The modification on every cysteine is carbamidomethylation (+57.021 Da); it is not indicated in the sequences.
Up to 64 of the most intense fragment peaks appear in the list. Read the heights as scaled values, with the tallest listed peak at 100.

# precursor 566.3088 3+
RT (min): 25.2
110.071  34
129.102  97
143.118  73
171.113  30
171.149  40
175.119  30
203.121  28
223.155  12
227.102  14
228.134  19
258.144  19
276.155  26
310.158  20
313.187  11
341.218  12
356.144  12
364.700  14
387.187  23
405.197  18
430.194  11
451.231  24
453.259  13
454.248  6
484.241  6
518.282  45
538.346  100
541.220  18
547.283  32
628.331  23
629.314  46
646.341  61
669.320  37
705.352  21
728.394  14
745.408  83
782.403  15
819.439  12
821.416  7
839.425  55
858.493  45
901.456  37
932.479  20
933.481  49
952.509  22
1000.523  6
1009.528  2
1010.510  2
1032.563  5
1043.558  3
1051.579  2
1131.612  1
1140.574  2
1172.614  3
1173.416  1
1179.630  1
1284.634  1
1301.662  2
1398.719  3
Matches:
* AVKPEEGQLVQLEEK (confidence 0.99)
Molecular formula: C74H125N19O26; Calculated monoisotopic mass: 1695.9043 Da; Mass error: +0.2 ppm; Intensity explained: 55%; Cleavages seen: 10 of 14; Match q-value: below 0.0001; Protein match: ATP-binding cassette sub-family C member 5 (ABCC5, O15440); Organism: Homo sapiens; Order taken from the database: A1-V2, E6-Q8, E14-K15
Peak labels:
110.071  34 "unknown"
129.102  97 "y_1-H2O"
143.118  73 "a_2"
171.113  30 "b_2"
171.149  40 "unknown"
175.119  30 "unknown"
203.121  28 "unknown"
223.155  12 "unknown"
227.102  14 "internal PE"
228.134  19 "internal VQ"
258.144  19 "y_2-H2O"
276.155  26 "y_2"
310.158  20 "unknown"
313.187  11 "unknown"
341.218  12 "internal QLV"
356.144  12 "internal PEE"
364.700  14 "unknown"
387.187  23 "y_3-H2O"
405.197  18 "y_3"
430.194  11 "unknown"
451.231  24 "unknown"
453.259  13 "unknown"
454.248  6 "unknown"
484.241  6 "internal KPEE"
518.282  45 "y_4"
538.346  100 "unknown"
541.220  18 "unknown"
547.283  32 "unknown"
628.331  23 "y_5-H2O"
629.314  46 "y_5-NH3"
646.341  61 "y_5"
669.320  37 "unknown"
705.352  21 "unknown"
728.394  14 "unknown"
745.408  83 "y_6"
782.403  15 "unknown"
819.439  12 "unknown"
821.416  7 "b_8-H2O"
839.425  55 "b_8"
858.493  45 "y_7"
901.456  37 "unknown"
932.479  20 "unknown"
933.481  49 "unknown"
952.509  22 "b_9"
1000.523  6 "unknown"
1009.528  2 "unknown"
1010.510  2 "unknown"
1032.563  5 "unknown"
1043.558  3 "unknown"
1051.579  2 "b_10"
1131.612  1 "unknown"
1140.574  2 "unknown"
1172.614  3 "y_10"
1173.416  1 "unknown"
1179.630  1 "b_11"
1284.634  1 "y_11-NH3"
1301.662  2 "y_11"
1398.719  3 "y_12"

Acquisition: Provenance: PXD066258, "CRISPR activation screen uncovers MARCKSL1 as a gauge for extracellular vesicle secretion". The sample originates from Homo sapiens. The sample was digested using trypsin. Acquired with HCD fragmentation.